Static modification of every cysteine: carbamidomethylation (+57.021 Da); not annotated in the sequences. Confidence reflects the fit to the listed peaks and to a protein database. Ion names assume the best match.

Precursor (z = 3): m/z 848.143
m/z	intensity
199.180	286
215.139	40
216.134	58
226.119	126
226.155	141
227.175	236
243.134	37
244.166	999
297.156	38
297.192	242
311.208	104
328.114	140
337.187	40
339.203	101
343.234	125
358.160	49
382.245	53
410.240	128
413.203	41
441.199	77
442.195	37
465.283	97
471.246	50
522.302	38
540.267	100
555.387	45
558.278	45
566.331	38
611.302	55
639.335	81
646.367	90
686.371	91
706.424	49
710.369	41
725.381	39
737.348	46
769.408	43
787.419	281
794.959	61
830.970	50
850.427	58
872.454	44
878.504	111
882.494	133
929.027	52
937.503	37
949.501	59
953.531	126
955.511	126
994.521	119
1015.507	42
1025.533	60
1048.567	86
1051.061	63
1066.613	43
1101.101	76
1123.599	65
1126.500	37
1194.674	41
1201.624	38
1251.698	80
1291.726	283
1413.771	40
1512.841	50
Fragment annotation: a2 at 199.180 | internal LE-CO at 215.139 | internal SK at 216.134 | internal PGA at 226.119 | y2-H2O at 226.155 | b2 at 227.175 | internal LE at 243.134 | y2 at 244.166 | internal PAK at 297.192 | internal PDD at 328.114 | internal PAPA at 337.187 | internal PGAI at 339.203 | y3 at 343.234 | internal LED at 358.160 | internal PGAIA at 410.240 | internal PDDI at 441.199 | internal PAPAK at 465.283 | b4 at 471.246 | internal PAKPGA at 522.302 | b5-H2O at 540.267 | y5 at 555.387 | b5 at 558.278 | internal PDDIVV at 639.335 | y13 2+ at 646.367 | b6 at 686.371 | b7-H2O at 769.408 | b7 at 787.419 | b17 2+ at 830.970 | y18 2+ at 878.504 | y8 at 882.494 | y19 2+ at 929.027 | b9-H2O at 937.503 | y9 at 953.531 | b9 at 955.511 | b20 2+ at 994.521 | b21 2+ at 1051.061 | y10 at 1066.613 | b11 at 1123.599 | y12 at 1194.674 | b12 at 1251.698 | y13 at 1291.726
Possible sequences:
1. ILEDSKTPAPAKPGAIAPDDIVVPK (99%)
PTMs: none
Molecular formula: C115H192N28O36
Backbone bonds with an ion: 16 of 24
Source protein: Large ribosomal subunit protein uL10 (rpl10, O27717)
Order not shown by the fragments: E3-D4, P8-A9, P10-A11, G14-A15, P18-D20, P24-K25

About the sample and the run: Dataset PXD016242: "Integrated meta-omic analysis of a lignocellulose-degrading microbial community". Conditions of this sample: organism: SEM1b microbial consortium (Ruminiclostridium thermocellum, Coprothermobacter proteolyticus, Methanothermobacter thermautotrophicus and others); material: cells from culture; medium: spruce cellulose medium; time: 23 h. Enzymatic digestion was performed using trypsin. Tandem mass spectra were obtained on Q Exactive by means of HCD fragmentation.